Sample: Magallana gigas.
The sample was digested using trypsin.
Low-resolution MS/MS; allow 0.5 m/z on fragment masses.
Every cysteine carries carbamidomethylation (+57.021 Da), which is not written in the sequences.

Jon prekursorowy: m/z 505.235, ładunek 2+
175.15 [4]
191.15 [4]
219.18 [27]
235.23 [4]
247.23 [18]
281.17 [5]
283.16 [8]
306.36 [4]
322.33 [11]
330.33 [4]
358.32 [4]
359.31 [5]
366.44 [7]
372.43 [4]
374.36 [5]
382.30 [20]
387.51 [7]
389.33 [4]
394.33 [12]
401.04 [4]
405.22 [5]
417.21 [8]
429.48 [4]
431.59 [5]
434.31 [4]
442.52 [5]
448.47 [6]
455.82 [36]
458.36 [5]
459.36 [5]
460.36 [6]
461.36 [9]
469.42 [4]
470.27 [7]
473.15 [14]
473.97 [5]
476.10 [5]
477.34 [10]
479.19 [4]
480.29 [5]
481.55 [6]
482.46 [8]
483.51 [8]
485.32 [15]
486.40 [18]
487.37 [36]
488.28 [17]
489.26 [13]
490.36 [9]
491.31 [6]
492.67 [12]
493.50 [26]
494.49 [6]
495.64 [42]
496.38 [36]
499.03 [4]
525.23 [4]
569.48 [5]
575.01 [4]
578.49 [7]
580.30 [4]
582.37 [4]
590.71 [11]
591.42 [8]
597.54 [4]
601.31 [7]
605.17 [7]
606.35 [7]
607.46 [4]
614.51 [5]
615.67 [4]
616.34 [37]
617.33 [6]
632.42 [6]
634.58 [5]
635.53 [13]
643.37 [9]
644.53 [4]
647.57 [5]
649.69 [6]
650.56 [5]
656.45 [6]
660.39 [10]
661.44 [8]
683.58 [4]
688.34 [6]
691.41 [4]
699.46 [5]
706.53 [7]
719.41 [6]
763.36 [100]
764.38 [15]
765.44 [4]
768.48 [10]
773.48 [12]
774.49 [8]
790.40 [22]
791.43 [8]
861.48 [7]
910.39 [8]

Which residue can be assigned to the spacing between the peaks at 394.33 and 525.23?
Observed 130.90, residue mass 131.04, matched to methionine (M).

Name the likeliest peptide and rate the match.
VFM[Oxidation]MYFR (0.95) / VFMM[Oxidation]YFR (0.05)

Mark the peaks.
175.15 y1, 322.33 y2, 485.32 y3, 616.34 y4, 763.36 y5, 382.30 y5^2, 910.39 y6, 455.82 y6^2, 247.23 b2, 394.33 b3, 525.23 b4, 688.34 b5, 219.18 a2, 660.39 a5, 496.38 prec-18^2, 617.33 y4 iso1, 764.38 y5 iso1

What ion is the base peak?
m/z 763.36 is due to y5, that is, the last 5 residues (MMYFR), charge 1+.

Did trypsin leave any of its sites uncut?
No site was missed.

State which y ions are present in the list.
y1, y2, y3, y4, y5 and y6.